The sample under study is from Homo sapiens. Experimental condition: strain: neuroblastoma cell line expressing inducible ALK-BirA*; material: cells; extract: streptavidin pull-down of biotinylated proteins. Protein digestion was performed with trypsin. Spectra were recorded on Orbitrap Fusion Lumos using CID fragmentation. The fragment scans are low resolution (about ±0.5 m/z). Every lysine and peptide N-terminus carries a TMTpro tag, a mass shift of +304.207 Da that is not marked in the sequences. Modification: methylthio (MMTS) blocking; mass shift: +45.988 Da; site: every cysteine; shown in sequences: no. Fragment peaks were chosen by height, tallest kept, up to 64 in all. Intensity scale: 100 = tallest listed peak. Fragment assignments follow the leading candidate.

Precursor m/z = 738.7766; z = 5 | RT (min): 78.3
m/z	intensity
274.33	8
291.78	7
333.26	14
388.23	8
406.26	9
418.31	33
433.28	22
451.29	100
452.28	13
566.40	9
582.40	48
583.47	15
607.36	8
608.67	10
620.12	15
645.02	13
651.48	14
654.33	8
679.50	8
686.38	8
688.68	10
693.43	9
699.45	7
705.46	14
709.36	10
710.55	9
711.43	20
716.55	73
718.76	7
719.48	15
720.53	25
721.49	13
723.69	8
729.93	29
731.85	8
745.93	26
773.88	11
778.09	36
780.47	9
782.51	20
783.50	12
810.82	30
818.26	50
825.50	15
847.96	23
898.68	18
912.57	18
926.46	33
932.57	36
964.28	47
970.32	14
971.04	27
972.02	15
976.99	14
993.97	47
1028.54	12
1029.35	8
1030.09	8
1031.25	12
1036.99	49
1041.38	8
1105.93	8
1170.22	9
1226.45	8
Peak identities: 451.29 y1 +K, 582.40 y2 +M, 291.78 y2^2, 711.43 y3 +E, 782.51 y4 +A, 433.28 b1 +Q, 654.33 b6^2, 718.76 b7^2 +E, 847.96 b9^2 +EE, 912.57 b10^2 +E, 976.99 b11^2 +E, 1041.38 b12^2 +E, 1105.93 b13^2 +E, 1170.22 b14^2 +Q, 693.43 y3-H2O, 452.28 y1 M+1, 583.47 y2 M+1
ID: QPSKEEEEEEEEEQLNQTLAEMK
Certainty: 99%
Modified residues: only the fixed ones; Precursor mass error: +0.5 ppm; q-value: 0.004; From protein: pre-rRNA 2'-O-ribose RNA methyltransferase FTSJ3 (FTSJ3, Q8IY81); Residues: 354-376; Species: Homo sapiens; Precursor neutral mass: 3688.847 Da; Order taken from the database: P2-E6, L15-L19